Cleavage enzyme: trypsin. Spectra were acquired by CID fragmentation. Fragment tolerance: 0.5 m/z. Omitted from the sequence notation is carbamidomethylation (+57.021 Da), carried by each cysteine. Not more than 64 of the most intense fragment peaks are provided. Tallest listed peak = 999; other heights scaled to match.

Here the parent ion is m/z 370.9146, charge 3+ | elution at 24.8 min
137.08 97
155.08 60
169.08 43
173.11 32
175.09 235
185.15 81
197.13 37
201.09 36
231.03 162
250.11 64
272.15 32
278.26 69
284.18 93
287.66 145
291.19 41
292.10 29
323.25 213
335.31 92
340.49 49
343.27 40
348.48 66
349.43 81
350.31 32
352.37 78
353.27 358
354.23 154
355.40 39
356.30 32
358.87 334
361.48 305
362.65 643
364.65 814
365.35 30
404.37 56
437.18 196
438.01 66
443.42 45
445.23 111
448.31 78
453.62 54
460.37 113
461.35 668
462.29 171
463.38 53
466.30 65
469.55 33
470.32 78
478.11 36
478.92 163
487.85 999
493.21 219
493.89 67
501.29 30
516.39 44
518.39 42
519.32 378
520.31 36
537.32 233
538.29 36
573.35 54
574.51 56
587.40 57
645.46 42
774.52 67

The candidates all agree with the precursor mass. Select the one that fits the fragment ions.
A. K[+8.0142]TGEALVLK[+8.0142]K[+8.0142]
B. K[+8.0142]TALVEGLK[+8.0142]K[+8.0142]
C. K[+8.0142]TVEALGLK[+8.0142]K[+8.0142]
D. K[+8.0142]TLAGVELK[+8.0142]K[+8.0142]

C fits best.

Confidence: confident, 99%
Assigned peaks: y9++ = 487.85, y4 = 461.35, b5-H2O = 519.32, b5 = 537.32, y6++ = 323.25, y8++ = 437.18, y4 isotope = 462.29, b9++ or y9-H2O++ = 478.92, y5++ = 287.66, y1-H2O = 137.08, b4-H2O = 448.31, y7 = 774.52, b4 = 466.30, y1 = 155.08, y5 = 574.51, y3 = 404.37, y6 = 645.46, y2 = 291.19, b5 isotope = 538.29